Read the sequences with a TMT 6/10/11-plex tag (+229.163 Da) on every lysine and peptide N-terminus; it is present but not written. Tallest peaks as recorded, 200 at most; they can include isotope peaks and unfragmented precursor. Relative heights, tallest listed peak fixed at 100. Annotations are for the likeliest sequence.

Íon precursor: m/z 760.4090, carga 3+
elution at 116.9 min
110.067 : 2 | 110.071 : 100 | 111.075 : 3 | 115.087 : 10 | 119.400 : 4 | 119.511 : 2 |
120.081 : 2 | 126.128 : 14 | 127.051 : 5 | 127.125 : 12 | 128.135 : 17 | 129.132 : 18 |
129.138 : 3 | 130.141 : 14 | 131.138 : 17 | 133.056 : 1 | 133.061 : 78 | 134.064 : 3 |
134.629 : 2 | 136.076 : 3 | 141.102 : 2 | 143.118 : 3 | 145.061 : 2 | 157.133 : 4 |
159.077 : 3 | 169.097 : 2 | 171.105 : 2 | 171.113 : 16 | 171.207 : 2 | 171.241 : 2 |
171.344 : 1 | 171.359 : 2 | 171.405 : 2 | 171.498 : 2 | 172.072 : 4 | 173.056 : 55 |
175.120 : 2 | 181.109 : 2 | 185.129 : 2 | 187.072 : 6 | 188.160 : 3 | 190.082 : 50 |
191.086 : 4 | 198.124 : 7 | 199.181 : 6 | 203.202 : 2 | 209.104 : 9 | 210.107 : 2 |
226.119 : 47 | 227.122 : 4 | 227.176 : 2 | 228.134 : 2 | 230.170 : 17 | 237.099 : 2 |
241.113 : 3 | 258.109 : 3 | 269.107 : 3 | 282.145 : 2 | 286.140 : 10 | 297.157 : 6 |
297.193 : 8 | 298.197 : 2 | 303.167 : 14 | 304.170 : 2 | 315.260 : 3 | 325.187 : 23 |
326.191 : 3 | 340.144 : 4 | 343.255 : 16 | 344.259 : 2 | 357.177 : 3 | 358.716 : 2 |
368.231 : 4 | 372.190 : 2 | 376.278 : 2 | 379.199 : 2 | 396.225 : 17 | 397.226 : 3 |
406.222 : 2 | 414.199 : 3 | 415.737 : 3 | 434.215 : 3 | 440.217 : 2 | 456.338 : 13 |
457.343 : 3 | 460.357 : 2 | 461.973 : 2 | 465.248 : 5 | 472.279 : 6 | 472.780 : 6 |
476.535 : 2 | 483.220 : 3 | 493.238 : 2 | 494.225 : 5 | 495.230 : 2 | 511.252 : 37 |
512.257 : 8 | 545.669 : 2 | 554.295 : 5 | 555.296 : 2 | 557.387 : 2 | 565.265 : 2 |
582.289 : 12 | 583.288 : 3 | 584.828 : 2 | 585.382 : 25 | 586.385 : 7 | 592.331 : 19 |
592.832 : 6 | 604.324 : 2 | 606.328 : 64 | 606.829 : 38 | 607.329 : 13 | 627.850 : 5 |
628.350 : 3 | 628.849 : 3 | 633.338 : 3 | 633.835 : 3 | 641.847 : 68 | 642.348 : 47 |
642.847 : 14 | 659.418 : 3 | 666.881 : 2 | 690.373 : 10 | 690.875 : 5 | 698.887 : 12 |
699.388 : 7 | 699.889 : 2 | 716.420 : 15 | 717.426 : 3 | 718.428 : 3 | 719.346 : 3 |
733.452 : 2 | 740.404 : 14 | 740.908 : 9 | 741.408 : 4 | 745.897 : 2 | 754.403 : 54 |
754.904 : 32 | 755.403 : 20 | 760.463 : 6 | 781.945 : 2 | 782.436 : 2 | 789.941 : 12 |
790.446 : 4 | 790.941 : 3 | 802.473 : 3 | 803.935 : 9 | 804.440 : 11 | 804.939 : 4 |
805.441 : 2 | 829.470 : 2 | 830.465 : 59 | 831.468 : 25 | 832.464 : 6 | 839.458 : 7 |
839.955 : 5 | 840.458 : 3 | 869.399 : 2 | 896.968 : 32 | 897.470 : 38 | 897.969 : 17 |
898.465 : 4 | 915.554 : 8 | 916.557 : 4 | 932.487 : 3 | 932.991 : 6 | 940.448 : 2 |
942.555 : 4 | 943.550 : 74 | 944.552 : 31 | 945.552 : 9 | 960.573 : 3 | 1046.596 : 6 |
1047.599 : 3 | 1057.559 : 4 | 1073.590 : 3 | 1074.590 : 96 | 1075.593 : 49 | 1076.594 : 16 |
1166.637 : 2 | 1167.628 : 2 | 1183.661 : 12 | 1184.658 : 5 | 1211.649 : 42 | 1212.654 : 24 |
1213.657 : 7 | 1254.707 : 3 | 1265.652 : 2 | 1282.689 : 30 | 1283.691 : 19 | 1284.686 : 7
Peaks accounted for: y1 +N = 133.061 | y2 +G = 190.082 | y3 +L = 303.167 | b1 +L = 343.255 | b2 +L = 456.338 | b3 +E = 585.382 | b4 +M = 716.420 | b5 +N = 830.465 | b6 +L = 943.550 | b7 +M = 1074.590 | b8 +H = 1211.649 | b8 2+ = 606.328 | b9 +A = 1282.689 | b9 2+ = 641.847 | b10 2+ +P = 690.373 | b11 2+ +Q = 754.403 | b12 2+ +V = 803.935 | b13 2+ +A = 839.458 | b14 2+ +D = 896.968 | b15 2+ +A = 932.487 | y2-H2O = 172.072 | y2-NH3 = 173.056 | y3-NH3 = 286.140 | b7-NH3 = 1057.559 | b9-NH3 = 1265.652 | b9-NH3 2+ = 633.338 | a1 = 315.260 | a3 = 557.387 | a5 = 802.473 | a6 = 915.554 | a7 = 1046.596 | a8 = 1183.661 | int AP-CO = 141.102 | int VA-CO = 143.118 | int AI-CO = 157.133 | int AD-CO = 159.077 | int AP = 169.097 | int VA = 171.113 | int HA-CO = 181.109 | int AI = 185.129 | int AD = 187.072 | int PQ-CO = 198.124 | int IL-CO = 199.181 | int HA = 209.104 | int PQ = 226.119 | int IL = 227.176 | int NL = 228.134 | int MH-CO = 241.113 | int ADA = 258.109 | int MH = 269.107 | int APQ = 297.157 | int PQV = 325.187 | int MHA = 340.144 | int VADA = 357.177 | int APQV = 396.225 | int QVAD = 414.199 | int HAPQ = 434.215 | int PQVAD = 511.252 | int PQVADA = 582.289 | Imm-H = 110.071 | cleaved tag = 230.170 | reporter = 126.128 | reporter = 127.125 | reporter = 128.135 | reporter = 129.132 | reporter = 129.138 | reporter = 130.141 | reporter = 131.138 | Imm-H isotope = 111.075 | y1 isotope = 134.064 | y2 isotope = 191.086 | int HA isotope = 210.107 | int PQ isotope = 227.122 | y3 isotope = 304.170 | int PQV isotope = 326.191 | b1 isotope = 344.259 | int APQV isotope = 397.226 | b2 isotope = 457.343 | int PQVAD isotope = 512.257 | int PQVADA isotope = 583.288 | b3 isotope = 586.385 | b8 2+ isotope = 606.829 | b8 2+ 2nd isotope = 607.329 | b9-NH3 2+ isotope = 633.835 | b9 2+ isotope = 642.348 | b9 2+ 2nd isotope = 642.847 | b10 2+ isotope = 690.875 | b4 isotope = 717.426 | b4 2nd isotope = 718.428 | b11 2+ isotope = 754.904 | b11 2+ 2nd isotope = 755.403 | b12 2+ isotope = 804.440 | b12 2+ 2nd isotope = 804.939 | b12 2+ 3rd isotope = 805.441 | b5 isotope = 831.468 | b13 2+ isotope = 839.955 | b13 2+ 2nd isotope = 840.458 | b14 2+ isotope = 897.470 | b14 2+ 2nd isotope = 897.969 | b14 2+ 3rd isotope = 898.465 | a6 isotope = 916.557 | b15 2+ isotope = 932.991 | b6 isotope = 944.552 | b6 2nd isotope = 945.552 | a7 isotope = 1047.599 | b7 isotope = 1075.593 | b7 2nd isotope = 1076.594 | a8 isotope = 1184.658 | b8 isotope = 1212.654 | b8 2nd isotope = 1213.657 | b9 isotope = 1283.691 | b9 2nd isotope = 1284.686
ID: LLEMNLMHAPQVADAILGN [0.99]
Elemental formula: C97[13C]4H168N25[15N]O29S2 | Theoretical neutral mass: 2278.2016 Da | Intensity explained: 86% | Bonds covered: 18 of 18 | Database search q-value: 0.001 | Protein match: Clathrin heavy chain 1 (CLTC, Q00610) | Protein positions: 584-602 | Precursor neutral mass: 2278.205 Da

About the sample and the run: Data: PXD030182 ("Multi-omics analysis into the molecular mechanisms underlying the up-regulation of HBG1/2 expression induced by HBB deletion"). Species of origin: Homo sapiens. Recorded for this sample: strain: HUDEP2; material: cells; mixed conditions: wild type and HBB knockout. The digest was prepared with trypsin. Tandem mass spectra were obtained on LTQ Orbitrap by means of HCD fragmentation.